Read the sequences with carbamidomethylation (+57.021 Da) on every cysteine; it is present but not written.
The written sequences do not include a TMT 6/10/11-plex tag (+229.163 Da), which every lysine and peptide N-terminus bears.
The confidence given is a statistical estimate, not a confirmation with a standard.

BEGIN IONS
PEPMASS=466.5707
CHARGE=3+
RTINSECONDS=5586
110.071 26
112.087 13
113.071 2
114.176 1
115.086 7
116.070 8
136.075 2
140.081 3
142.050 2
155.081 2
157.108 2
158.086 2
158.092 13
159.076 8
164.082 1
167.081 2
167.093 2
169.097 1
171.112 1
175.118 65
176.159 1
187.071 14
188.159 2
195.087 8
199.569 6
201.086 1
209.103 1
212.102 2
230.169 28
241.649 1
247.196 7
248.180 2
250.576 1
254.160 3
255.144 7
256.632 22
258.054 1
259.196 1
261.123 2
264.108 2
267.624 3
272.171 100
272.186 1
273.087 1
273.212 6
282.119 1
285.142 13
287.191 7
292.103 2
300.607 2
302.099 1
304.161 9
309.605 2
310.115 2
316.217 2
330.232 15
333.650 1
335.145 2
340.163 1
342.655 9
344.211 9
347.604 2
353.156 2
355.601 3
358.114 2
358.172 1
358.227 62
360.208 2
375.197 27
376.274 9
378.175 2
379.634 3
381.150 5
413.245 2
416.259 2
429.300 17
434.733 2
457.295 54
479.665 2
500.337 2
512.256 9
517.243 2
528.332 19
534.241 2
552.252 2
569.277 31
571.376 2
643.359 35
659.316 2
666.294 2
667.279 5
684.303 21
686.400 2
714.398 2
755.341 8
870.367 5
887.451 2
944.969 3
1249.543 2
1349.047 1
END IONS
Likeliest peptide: GAVADAN[Deamidated]GHAER
Probability correct: 0.99
Modified residues: deamidation on N7
Formula: C54[13C]4H93N18[15N]O21
Precursor mass error: +0.3 ppm
Matched intensity: 70%
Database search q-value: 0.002
Protein match: Central pair complex 1 (CPC1, Q6J4H1)
Position in protein: 1021-1032
Observed mass: 1396.690 Da
Residues whose order the peaks leave open: none
Assigned peaks: {"175.118": "y1 +R", "304.161": "y2 +E", "375.197": "y3 +A", "512.256": "y4 +H", "256.632": "y4^2+", "569.277": "y5 +G", "285.142": "y5^2+", "684.303": "y6 +N[Deamidated]", "342.655": "y6^2+", "755.341": "y7 +A", "378.175": "y7^2+", "870.367": "y8 +D", "287.191": "b1 +G", "358.227": "b2 +A", "457.295": "b3 +V", "528.332": "b4 +A", "643.359": "b5 +D", "714.398": "b6 +A", "157.108": "y1-H2O", "158.092": "y1-NH3", "358.172": "y3-NH3", "552.252": "y5-NH3", "666.294": "y6-H2O", "667.279": "y6-NH3", "333.650": "y6-H2O^2+", "259.196": "a1", "330.232": "a2", "429.300": "a3", "500.337": "a4", "686.400": "a6", "159.076": "int AD-CO", "167.093": "int GH-CO", "171.112": "int AV", "187.071": "int AD", "195.087": "int GH", "201.086": "int AE", "209.103": "int HA", "302.099": "int DAN[Deamidated]", "310.115": "int N[Deamidated]GH", "381.150": "int AN[Deamidated]GH", "110.071": "immonium H", "112.087": "immonium R-NH3", "230.169": "tag ion"}

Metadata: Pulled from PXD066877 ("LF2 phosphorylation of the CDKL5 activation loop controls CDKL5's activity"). Species of origin: Chlamydomonas reinhardtii. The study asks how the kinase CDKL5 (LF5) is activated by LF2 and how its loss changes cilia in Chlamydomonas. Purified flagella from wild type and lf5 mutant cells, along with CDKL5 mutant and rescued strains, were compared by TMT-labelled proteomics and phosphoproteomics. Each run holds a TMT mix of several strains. The sample: method: TMT 6-plex, Q Exactive Plus. Enzyme: trypsin. MS/MS fragmentation: HCD.